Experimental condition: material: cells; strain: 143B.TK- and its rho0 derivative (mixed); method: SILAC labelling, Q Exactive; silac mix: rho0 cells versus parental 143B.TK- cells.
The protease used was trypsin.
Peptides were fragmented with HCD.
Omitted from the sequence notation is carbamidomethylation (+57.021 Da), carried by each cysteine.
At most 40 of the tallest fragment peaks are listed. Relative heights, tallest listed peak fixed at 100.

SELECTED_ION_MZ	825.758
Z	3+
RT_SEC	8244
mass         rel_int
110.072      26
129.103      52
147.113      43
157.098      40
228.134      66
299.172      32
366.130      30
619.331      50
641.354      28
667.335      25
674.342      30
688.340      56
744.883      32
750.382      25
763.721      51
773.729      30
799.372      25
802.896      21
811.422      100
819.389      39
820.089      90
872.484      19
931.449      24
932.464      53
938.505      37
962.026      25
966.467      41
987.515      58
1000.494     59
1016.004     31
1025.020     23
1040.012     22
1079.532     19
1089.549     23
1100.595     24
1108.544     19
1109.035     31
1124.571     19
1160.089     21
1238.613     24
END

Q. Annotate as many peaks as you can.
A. y(1) at 147.113, y(8) at 872.484, y(9) at 987.515, y(10) at 1100.595, y(11)++ at 619.331, y(18)++ at 1025.020, y(20)++ at 1124.571, y(21)++ at 1160.089, y(21)+++ at 773.729, b(1) at 157.098, b(2) at 228.134, b(3) at 299.172, b(11) at 1238.613, b(12)++ at 688.340, b(13)++ at 744.883, b(17)++ at 966.467, b(18)++ at 1016.004, b(20)++ at 1108.544, a(1) at 129.103, parent-NH3+++ at 820.089, immonium H at 110.072

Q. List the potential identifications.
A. {"(carb)-LAAQENRPVTDHLDEQAVQGLK": "99%"}